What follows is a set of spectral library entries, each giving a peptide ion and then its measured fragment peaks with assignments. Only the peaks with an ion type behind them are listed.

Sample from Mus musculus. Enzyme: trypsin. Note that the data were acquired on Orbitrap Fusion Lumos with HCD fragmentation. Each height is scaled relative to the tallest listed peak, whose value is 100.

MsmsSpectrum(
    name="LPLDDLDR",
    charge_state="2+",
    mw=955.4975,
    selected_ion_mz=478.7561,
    peak_mz=np.array([422.214, 746.368, 633.284, 183.149, 843.421, 175.119, 211.144, 518.257, 403.230, 326.171, 441.197, 413.209]),
    intensity=np.array([100, 64, 57, 32, 31, 24, 16, 12, 8, 4, 4, 3]),
    ion=["y7++", "y6+", "y5+", "a2+", "y7+", "y1+", "b2+", "y4+", "y3+", "PLD internal", "PLDD internal", "y7-H2O++"]
)
Est. probability: 99%

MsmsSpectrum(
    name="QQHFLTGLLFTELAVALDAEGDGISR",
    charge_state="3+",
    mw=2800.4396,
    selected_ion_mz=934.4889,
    peak_mz=np.array([1103.535, 919.413, 1032.497, 1202.603, 604.306, 804.385, 708.371, 699.365, 800.432, 432.257, 1273.636, 120.081, 733.349, 925.489, 1038.576, 635.343, 756.405, 257.124, 262.151, 634.842, 593.326, 791.925, 1386.721, 1021.557]),
    intensity=np.array([100, 94, 88, 52, 48, 45, 39, 36, 32, 32, 32, 30, 24, 23, 22, 20, 19, 16, 16, 15, 14, 13, 12, 12]),
    ion=["y11+", "y9+", "y10+", "y12+", "y6+", "y8+", "b12++", "b12-H2O++", "b14++", "y4+", "y13+", "Imm-F", "y7+", "b8+", "b9+", "b11-H2O++ M+1", "b13-NH3++", "b2+", "y2+", "b11-H2O++", "b10++", "b14-NH3++", "y14+", "b9-NH3+"]
)
Est. probability: 99%